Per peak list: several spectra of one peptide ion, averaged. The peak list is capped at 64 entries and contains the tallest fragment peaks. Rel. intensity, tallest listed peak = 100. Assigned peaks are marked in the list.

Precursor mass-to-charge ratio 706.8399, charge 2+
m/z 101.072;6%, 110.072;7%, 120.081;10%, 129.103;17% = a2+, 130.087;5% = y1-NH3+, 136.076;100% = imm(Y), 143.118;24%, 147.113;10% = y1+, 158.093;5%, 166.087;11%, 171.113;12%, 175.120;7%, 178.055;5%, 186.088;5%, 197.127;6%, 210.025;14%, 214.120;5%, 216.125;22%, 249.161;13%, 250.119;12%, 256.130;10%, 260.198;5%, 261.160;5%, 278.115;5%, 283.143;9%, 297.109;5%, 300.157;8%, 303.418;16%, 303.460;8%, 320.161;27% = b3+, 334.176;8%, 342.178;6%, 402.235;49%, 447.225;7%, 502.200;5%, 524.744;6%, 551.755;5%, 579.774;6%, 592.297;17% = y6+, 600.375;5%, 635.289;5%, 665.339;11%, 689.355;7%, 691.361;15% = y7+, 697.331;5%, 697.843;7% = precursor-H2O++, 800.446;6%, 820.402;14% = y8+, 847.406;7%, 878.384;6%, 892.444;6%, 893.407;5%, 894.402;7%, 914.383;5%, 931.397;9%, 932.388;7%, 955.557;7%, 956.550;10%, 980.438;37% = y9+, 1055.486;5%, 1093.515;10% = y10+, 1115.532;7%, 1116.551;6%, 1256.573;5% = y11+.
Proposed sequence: GVYLC(+57.02)EVGTDTAK - 99%
Elemental formula: C60H97N15O22S
Calculated monoisotopic mass: 1411.6653 Da
Explained intensity: 37%
Cleavages seen: 7 of 12
Order not fixed by the main ion series: G1-V2, G8-A12

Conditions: Sample species: Escherichia coli. Fragmentation used: HCD.